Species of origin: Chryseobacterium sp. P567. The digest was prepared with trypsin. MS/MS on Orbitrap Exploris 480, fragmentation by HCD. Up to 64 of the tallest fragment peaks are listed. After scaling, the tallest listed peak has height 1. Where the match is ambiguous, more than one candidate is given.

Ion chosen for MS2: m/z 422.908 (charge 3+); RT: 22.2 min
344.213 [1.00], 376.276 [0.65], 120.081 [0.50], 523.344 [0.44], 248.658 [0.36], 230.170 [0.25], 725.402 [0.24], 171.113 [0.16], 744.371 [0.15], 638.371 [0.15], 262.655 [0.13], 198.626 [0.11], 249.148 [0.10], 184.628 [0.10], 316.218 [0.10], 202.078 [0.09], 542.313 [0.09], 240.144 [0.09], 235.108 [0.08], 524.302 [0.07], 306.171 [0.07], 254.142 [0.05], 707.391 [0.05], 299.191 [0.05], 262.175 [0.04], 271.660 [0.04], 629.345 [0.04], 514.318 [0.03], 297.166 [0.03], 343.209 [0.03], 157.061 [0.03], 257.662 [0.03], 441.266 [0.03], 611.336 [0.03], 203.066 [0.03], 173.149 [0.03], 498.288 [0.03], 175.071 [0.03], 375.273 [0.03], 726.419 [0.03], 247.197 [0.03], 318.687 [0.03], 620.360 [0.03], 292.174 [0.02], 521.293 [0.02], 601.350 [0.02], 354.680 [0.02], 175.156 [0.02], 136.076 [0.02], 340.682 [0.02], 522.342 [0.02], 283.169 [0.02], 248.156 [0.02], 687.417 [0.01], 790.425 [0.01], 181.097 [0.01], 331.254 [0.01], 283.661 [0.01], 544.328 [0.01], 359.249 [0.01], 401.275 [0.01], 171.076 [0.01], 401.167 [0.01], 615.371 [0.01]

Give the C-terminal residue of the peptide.
Lysine, i.e. K.

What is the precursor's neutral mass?
From (m/z − 1.00728) × 3 we get 1265.702 Da.

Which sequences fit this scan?
(+229.16)-NPTSDFK(+229.16)
Est. probability: 99%

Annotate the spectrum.
120.08 is immonium F | 175.07 is internal SD-28 | 203.07 is internal SD | 230.17 is cleaved tag | 262.18 is y2^2 | 316.22 is a1 | 344.21 is b1 | 359.25 is y1-17 | 376.28 is y1 | 401.17 is internal PTSD | 441.27 is b2 | 514.32 is a3 | 523.34 is y2 | 524.30 is b3-18 | 542.31 is b3 | 601.35 is a4 | 611.34 is b4-18 | 620.36 is y3-18 | 629.35 is b4 | 638.37 is y3 | 707.39 is y4-18 | 725.40 is y4 | 744.37 is b5

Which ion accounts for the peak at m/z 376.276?
m/z 376.276 is assigned as y1, that is, the last residue (K), charge 1+.